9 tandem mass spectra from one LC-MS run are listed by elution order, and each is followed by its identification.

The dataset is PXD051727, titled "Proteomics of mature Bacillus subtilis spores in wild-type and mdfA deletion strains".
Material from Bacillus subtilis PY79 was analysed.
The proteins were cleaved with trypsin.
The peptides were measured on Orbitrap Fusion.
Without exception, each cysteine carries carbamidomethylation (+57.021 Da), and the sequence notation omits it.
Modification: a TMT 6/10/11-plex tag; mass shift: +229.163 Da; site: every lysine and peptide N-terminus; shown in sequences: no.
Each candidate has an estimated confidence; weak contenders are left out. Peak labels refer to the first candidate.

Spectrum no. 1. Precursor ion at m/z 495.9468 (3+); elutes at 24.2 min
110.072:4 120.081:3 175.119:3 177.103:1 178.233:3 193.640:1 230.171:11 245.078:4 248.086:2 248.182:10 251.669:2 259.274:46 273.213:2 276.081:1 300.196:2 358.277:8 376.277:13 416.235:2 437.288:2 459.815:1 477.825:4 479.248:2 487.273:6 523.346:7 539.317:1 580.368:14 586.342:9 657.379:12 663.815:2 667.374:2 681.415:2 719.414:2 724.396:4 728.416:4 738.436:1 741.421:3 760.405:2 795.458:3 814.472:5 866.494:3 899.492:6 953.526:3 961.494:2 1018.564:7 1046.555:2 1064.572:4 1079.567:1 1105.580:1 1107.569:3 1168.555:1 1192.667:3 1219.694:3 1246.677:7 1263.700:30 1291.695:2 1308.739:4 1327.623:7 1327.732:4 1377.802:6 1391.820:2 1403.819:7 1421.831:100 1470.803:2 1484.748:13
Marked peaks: y(1) +K 376.277, y(2) +F 523.346, y(3) +G 580.368, y(4) +T 681.415, y(5) +G 738.436, y(6) +G 795.458, y(7) +A 866.494, y(8) +S 953.526, b(1)(2+) +R 193.640, b(6)-64 741.421, b(8)-64 899.492, b(9)-64 1046.555, a(1) 358.277, imm F 120.081, intact tag 230.171
Match: RM[Oxidation]SAGGTGFK [probable]
Precursor error: +0.7 ppm; Intensity explained: 19%

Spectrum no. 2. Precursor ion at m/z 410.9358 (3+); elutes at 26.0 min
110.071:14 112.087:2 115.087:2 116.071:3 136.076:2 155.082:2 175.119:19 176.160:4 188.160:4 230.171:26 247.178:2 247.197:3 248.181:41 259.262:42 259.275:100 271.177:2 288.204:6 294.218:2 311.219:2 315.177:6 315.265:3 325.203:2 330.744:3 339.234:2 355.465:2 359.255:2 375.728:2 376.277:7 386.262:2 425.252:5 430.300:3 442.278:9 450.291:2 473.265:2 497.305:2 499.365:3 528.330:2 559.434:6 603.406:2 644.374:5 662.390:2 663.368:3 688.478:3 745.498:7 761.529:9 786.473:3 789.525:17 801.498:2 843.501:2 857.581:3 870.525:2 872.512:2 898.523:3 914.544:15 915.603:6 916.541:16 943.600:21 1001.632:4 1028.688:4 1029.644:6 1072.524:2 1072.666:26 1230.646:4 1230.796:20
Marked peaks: y(1) +R 175.119, y(2) +L 288.204, y(4) +PG 442.278, y(6) +TT 644.374, b(1)(2+) +K 294.218, b(2) +T 688.478, b(3) +T 789.525, b(5) +PG 943.600, y(2)-17 271.177, y(4)-17 425.252, b(3)-18(2+) 386.262, a(1) 559.434, a(3) 761.529, a(5) 915.603, prec 1230.796, imm R-17 112.087, intact tag 230.171
Match: KTTPGLR [confident]
Precursor error: -0.5 ppm; Intensity explained: 30%

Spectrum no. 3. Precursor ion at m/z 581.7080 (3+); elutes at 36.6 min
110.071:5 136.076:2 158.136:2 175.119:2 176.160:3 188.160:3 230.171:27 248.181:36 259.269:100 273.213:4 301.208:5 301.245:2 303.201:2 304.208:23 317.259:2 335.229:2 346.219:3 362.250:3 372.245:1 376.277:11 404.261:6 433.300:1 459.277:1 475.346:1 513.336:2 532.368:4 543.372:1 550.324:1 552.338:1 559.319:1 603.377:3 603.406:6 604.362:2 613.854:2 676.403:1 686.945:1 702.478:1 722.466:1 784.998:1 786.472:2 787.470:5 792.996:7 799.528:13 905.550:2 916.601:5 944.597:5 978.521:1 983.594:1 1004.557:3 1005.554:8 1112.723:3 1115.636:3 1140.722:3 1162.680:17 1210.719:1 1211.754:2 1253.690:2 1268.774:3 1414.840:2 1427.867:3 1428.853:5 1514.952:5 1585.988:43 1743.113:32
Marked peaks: y(1) +K 376.277, y(2) +V 475.346, y(3) +G 532.368, y(4) +A 603.406, y(5) +V 702.478, y(6) +P 799.528, b(1) +A 301.208, b(2) +A 372.245, b(3) +S 459.277, b(6) +AGK 944.597, b(8) +PV 1140.722, b(9) +A 1211.754, b(10) +G 1268.774, a(1) 273.213, a(6) 916.601, a(8) 1112.723, prec 1743.113, intact tag 230.171
Match: AASAGKPVAGVK [probable]
Precursor error: -0.1 ppm; Intensity explained: 28%

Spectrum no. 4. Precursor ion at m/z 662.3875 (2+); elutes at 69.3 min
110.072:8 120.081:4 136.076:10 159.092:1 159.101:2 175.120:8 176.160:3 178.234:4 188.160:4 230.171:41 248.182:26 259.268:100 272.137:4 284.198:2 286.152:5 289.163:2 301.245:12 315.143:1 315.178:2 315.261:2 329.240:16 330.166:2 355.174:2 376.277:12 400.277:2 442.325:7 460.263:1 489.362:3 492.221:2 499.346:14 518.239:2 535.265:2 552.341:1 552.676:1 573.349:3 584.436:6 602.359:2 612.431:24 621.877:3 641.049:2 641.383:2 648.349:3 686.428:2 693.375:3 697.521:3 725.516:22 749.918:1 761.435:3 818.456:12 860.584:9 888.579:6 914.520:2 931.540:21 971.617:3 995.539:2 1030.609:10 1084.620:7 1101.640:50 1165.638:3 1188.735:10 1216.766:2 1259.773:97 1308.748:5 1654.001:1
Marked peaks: y(1) +R 175.120, y(2) +N 289.163, y(8) 995.539, b(1) +V 329.240, b(2) +L 442.325, b(3) +G 499.346, b(4) +I 612.431, b(5) +I 725.516, b(6) +Y 888.579, y(2)-17 272.137, y(4)-64 535.265, y(5)-64 648.349, y(6)-64 761.435, y(7)-64 818.456, y(8)-64 931.540, b(7)-64 971.617, a(1) 301.245, a(4) 584.436, a(5) 697.521, a(6) 860.584, int LGI 284.198, imm Y 136.076, intact tag 230.171
Match: VLGIIYM[Oxidation]NR [confident]
Precursor error: +1.6 ppm; Intensity explained: 37%

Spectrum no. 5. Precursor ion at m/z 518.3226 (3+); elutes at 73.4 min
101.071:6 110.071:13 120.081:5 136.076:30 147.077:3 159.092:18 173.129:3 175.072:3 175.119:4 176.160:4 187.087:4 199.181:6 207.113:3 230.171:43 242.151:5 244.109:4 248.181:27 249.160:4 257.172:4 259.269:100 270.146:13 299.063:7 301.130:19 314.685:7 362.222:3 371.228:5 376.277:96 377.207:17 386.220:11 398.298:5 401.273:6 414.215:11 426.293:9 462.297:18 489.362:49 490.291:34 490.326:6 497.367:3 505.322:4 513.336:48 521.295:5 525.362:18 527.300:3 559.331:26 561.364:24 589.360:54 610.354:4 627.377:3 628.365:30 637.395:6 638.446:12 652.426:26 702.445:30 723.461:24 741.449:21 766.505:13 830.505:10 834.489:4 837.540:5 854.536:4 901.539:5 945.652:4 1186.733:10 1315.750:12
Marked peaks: y(1) +K 376.277, y(2) +I 489.362, y(3) +Y 652.426, y(4) +A 723.461, b(1) +M[Oxidation] 377.207, b(2) +I 490.291, b(3) +V 589.360, b(4) +L 702.445, b(5) +Q 830.505, b(6) +A 901.539, y(5)-17 834.489, b(2)-64 426.293, b(3)-64 525.362, b(4)-64 638.446, b(5)-64 766.505, b(6)-64 837.540, a(2) 462.297, a(3) 561.364, int LQ 242.151, imm Q 101.071, imm Y 136.076, intact tag 230.171
Match: M[Oxidation]IVLQAYIK [confident]
Precursor error: -0.3 ppm; Intensity explained: 52%

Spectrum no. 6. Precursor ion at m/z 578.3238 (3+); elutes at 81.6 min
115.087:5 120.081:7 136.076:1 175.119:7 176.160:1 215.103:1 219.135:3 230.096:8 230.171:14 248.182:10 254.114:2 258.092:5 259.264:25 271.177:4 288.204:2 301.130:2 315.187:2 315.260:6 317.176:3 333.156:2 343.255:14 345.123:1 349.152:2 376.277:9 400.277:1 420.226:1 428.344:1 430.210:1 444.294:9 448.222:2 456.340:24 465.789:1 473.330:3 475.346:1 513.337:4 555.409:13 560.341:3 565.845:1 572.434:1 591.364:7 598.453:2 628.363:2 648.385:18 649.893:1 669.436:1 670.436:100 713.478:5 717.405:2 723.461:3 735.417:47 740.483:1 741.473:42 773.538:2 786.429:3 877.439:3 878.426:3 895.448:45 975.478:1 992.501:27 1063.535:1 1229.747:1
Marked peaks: y(1) +R 175.119, y(2) +I 288.204, y(4) +GV 444.294, y(5) +F 591.364, y(6) +G 648.385, y(7) +S 735.417, y(8) +C 895.448, y(9) +P 992.501, y(10) +A 1063.535, b(1) +I 343.255, b(2) +L 456.340, b(3) +V 555.409, b(4) +D 670.436, b(5) +A 741.473, y(2)-17 271.177, y(7)-18 717.405, y(8)-18 877.439, y(8)-17 878.426, y(9)-17 975.478, b(5)-18 723.461, a(1) 315.260, a(2) 428.344, a(5) 713.478, int VD 215.103, int PC-28 230.096, int PC 258.092, int PCS 345.123, int SGFG 349.152, imm F 120.081, intact tag 230.171
Match: ILVDAPCSGFGVIR [confident]
Precursor error: -2.8 ppm; Intensity explained: 81%

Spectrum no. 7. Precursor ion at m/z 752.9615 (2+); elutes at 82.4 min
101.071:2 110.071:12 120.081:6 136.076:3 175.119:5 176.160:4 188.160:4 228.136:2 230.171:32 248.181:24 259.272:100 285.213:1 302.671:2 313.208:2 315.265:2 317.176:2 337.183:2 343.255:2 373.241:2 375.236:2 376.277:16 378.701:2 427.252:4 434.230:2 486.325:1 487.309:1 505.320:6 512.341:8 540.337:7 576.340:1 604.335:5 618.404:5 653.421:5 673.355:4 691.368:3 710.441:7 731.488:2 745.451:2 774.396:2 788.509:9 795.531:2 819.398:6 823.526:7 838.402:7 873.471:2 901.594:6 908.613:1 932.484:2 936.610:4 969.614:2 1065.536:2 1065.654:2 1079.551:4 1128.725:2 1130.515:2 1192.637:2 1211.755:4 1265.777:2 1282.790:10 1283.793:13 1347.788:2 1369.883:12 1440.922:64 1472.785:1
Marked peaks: y(1) +K 376.277, y(2) +E 505.320, y(3) +I 618.404, y(4) +L 731.488, y(5) +G 788.509, y(6) +L 901.594, y(8) +NI 1128.725, b(3) +M[Oxidation]NI 604.335, y(2)-18 487.309, b(2)-64 427.252, b(3)-64 540.337, b(4)-64 653.421, b(5)-64 710.441, b(6)-64 823.526, b(7)-64 936.610, b(8)-64 1065.654, a(3) 576.340, intact tag 230.171
Match: M[Oxidation]NILGLIEK [probable]
Precursor error: -1.1 ppm; Intensity explained: 26%

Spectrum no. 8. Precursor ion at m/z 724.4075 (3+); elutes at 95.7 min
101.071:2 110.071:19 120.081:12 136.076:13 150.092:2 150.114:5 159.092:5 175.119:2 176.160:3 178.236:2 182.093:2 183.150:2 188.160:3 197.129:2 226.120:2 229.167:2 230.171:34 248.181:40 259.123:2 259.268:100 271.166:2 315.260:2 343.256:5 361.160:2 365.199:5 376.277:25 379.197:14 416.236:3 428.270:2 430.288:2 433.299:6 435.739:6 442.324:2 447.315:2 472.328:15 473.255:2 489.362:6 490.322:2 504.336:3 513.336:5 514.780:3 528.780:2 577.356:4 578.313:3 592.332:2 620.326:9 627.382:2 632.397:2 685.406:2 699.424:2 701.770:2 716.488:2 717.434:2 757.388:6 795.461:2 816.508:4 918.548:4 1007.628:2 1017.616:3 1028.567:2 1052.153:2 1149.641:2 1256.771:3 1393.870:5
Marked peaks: y(1) +K 376.277, y(2) +G 433.299, y(3) +A 504.336, y(4) +Q 632.397, y(5) +Y 795.461, b(1) +I 343.256, b(2) +S 430.288, b(5) +LSS 717.434, b(6) +V 816.508, b(9) +FEG 1149.641, b(5)-18 699.424, a(1) 315.260, imm Q 101.071, imm F 120.081, imm Y 136.076, intact tag 230.171
Match: ISLSSVFEGVGAYQAGK [confident]
Precursor error: -1.5 ppm; Intensity explained: 27%

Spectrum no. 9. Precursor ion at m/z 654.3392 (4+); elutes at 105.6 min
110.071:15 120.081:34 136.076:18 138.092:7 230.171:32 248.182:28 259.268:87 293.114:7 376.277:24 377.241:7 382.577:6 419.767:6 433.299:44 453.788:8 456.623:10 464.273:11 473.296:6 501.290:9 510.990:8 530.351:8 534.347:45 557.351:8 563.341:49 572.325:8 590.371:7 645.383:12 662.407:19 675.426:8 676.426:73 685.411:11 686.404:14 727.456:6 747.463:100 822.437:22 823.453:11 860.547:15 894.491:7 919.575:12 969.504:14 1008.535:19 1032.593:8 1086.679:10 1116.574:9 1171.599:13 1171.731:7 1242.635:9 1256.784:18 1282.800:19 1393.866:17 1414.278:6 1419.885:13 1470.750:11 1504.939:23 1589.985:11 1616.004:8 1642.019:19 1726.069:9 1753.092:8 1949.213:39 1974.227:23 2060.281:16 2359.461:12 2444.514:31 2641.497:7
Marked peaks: y(1) +K 376.277, y(2) +G 433.299, y(3) +T 534.347, y(4) +Q 662.407, y(5) +C 822.437, y(6) +F 969.504, y(7) +F 1116.574, b(1) +F 377.241, b(2) +S 464.273, b(3) +V 563.341, b(4) +L 676.426, b(5) +A 747.463, b(6) +L 860.547, b(8) +GD 1032.593, y(4)-17 645.383, int YE 293.114, imm F 120.081, imm Y 136.076, intact tag 230.171
Match: FSVLALGDSSYEFFCQTGK [confident]
Precursor error: +3.3 ppm; Intensity explained: 46%